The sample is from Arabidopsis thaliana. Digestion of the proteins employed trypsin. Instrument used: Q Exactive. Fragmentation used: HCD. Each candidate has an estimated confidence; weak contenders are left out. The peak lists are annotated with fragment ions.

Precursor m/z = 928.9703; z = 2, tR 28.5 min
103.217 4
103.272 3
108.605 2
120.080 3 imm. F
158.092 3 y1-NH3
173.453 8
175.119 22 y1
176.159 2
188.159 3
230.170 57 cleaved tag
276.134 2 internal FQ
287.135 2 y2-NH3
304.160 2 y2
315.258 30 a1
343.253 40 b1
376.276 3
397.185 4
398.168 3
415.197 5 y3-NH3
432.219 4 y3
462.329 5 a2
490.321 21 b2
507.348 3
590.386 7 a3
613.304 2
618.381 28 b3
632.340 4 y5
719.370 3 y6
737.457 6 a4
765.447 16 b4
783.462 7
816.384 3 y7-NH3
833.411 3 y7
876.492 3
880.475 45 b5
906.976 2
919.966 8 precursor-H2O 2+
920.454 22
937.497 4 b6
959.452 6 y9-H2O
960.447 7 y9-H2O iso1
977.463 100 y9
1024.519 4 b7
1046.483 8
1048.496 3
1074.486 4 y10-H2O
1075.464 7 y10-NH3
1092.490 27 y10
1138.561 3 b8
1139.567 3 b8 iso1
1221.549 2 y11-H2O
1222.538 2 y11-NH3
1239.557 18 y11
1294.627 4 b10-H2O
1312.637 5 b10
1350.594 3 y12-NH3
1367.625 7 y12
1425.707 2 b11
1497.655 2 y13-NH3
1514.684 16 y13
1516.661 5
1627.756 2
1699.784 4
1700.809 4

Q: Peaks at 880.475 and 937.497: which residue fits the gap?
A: The step is 57.022; glycine (G) has residue mass 57.021 and matches it.

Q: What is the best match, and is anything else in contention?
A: (tmt)-IFQFN(deam)GSNSSIQER - very high, 99%

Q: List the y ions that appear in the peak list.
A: y1, y2, y3, y5, y6, y7, y9, y10, y11, y12 and y13.

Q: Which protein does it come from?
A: Villin-4 (VLN4, O65570), residues 176 to 189 (other genes whose proteins hold it: 1).

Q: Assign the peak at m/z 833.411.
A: It is y7 at m/z 833.411: the last 7 residues (NSSIQER), charge 1+.

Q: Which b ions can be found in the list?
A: b1, b2, b3, b4, b5, b6, b7, b8, b10 and b11.